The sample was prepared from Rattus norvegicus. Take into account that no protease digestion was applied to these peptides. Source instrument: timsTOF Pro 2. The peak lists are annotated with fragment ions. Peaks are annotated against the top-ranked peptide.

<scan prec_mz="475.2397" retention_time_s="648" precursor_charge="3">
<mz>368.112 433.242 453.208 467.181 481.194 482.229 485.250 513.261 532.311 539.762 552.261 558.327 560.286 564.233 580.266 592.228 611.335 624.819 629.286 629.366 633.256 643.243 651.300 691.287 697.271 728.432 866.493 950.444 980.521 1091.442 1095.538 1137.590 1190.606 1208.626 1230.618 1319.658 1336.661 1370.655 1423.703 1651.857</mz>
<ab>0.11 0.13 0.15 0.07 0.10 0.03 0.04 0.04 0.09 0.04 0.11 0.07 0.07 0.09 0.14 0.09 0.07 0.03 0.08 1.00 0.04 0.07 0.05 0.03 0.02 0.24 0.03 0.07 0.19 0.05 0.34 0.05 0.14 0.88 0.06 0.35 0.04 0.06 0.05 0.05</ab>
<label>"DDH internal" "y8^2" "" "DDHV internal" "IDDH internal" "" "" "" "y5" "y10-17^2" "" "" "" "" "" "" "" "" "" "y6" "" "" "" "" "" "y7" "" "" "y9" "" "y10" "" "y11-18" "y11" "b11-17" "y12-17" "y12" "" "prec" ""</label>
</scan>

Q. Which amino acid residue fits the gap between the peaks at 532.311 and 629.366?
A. The two peaks differ by 97.055; this matches proline (P), residue mass 97.053.

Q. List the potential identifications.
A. SQIDDHVPKRASA
Match confidence: very high

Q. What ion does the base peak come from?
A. It is y6 at m/z 629.366: the last 6 residues (PKRASA), charge 1+.

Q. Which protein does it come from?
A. Dihydropyrimidinase-related protein 5 (Dpysl5, Q9JHU0), residues 538 to 550.